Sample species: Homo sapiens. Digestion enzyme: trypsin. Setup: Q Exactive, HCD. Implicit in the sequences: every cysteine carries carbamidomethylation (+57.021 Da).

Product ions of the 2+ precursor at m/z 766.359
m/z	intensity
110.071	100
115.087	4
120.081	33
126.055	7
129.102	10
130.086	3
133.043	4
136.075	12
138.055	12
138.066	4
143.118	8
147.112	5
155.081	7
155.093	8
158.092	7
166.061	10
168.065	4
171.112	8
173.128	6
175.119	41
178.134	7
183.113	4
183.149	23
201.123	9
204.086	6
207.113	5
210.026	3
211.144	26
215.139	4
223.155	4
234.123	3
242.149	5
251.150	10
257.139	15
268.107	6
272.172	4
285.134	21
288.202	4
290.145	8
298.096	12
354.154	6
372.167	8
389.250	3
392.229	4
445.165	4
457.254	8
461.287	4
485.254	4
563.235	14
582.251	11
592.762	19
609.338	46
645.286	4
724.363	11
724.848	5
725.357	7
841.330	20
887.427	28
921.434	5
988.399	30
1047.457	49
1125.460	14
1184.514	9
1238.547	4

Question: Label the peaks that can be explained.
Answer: 110.071 [immonium H]; 120.081 [immonium F]; 133.043 [immonium C(cam)]; 136.075 [immonium Y]; 158.092 [y1-NH3]; 173.128 [a2]; 175.119 [y1]; 183.113 [b2-H2O]; 201.123 [b2]; 215.139 [internal TL]; 257.139 [internal FH-CO]; 285.134 [internal FH]; 288.202 [y2]; 298.096 [internal HC]; 354.154 [internal SFH-H2O]; 372.167 [internal SFH]; 389.250 [y3]; 445.165 [internal FHC]; 457.254 [a4]; 485.254 [b4]; 592.762 [y9²⁺]; 609.338 [y5]; 645.286 [b5]; 724.363 [y6]; 887.427 [y7]; 1047.457 [y8]; 1125.460 [b9-H2O]; 1184.514 [y9]

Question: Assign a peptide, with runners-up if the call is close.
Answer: {"ISFHCYDGYTLR": "99%"}

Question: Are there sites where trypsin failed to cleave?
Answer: No, none.

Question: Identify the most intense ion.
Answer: Ion: immonium H. m/z: 110.071. Corresponds to the immonium ion of histidine.

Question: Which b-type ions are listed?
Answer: b2, b4 and b5.

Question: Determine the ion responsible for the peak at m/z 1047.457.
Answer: The ion y8 accounts for m/z 1047.457: the last 8 residues (CYDGYTLR), charge 1+.